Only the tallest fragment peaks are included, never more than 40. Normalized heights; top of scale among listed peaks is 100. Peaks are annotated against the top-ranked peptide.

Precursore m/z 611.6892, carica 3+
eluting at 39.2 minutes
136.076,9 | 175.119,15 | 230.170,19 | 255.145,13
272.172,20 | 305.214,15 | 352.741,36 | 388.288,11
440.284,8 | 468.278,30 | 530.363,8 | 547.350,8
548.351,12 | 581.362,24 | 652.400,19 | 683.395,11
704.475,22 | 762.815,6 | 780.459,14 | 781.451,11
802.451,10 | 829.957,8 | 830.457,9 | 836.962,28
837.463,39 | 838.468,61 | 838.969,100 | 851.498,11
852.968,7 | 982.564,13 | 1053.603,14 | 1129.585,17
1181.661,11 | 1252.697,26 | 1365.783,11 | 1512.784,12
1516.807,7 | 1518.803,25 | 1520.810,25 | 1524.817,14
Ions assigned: [(175.119, "y(1)+"), (272.172, "y(2)+"), (704.475, "y(3)+"), (352.741, "y(3)++"), (982.564, "y(5)+"), (1053.603, "y(6)+"), (1181.661, "y(7)+"), (1252.697, "y(8)+"), (1365.783, "y(9)+"), (683.395, "y(9)++"), (468.278, "b(1)+"), (581.362, "b(2)+"), (652.400, "b(3)+"), (780.459, "b(4)+"), (851.498, "b(5)+"), (1129.585, "b(7)+"), (781.451, "b(8)++"), (255.145, "y(2)-NH3+"), (440.284, "a(1)+"), (530.363, "K[TMTpro]P internal"), (136.076, "imm(Y)"), (305.214, "intact tag")]
Likeliest peptide: [TMTpro]-YIAQAYDK[TMTpro]PR, 99%
Mods: a TMTpro tag on the N-terminus and a TMTpro tag on K8
Formula: C72[13C]14H135N17[15N]4O22
Bond coverage: 8 of 9
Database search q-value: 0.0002
Source protein: Heat shock protein 75 kDa, mitochondrial (Trap1, Q9CQN1)
Residues: 319-328
Species: Mus musculus
Precursor neutral mass: 1832.046 Da
Stretches of unproven order: Y6-D7

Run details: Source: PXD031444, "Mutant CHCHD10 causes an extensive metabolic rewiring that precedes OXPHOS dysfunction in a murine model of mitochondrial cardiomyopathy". The sample material stems from Mus musculus. Experimental condition: material: heart. Proteolysis was carried out with trypsin. Which instrument and fragmentation? Orbitrap Fusion Lumos and HCD.